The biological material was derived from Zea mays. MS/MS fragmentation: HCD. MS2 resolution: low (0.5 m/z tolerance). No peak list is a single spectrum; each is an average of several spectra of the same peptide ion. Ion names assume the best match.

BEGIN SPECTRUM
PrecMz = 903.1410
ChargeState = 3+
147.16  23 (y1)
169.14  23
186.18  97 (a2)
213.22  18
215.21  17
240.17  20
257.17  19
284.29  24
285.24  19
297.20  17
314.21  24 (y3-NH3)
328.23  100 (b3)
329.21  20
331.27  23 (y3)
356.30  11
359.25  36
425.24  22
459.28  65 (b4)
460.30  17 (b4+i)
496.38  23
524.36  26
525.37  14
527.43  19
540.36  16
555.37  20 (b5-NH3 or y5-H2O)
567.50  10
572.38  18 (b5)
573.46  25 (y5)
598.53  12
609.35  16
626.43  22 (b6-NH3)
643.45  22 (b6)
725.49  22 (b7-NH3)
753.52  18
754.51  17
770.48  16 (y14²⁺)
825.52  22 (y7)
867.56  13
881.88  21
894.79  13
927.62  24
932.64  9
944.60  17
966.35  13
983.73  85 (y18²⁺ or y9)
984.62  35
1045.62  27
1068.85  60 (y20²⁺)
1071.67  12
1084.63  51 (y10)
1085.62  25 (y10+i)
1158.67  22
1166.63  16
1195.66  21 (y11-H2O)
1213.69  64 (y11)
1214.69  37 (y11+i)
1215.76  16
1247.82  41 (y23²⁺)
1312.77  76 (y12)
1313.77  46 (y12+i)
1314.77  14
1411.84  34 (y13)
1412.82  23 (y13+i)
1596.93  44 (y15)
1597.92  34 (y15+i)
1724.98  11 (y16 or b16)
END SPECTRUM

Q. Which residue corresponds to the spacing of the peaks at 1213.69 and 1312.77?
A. The gap comes to 99.08. The residue that fits is valine (V), residue mass 99.07.

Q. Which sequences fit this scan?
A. NVNMIAVIQQGQVVETGTHDELLAK, 0.99

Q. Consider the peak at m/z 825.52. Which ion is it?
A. At m/z 825.52 the ion is y7, which denotes the last 7 residues (HDELLAK), charge 1+.

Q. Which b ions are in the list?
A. b3, b4, b5 and b6.

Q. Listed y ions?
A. y1, y3, y5, y7, y10, y11, y12, y13, y14, y15, y20 and y23.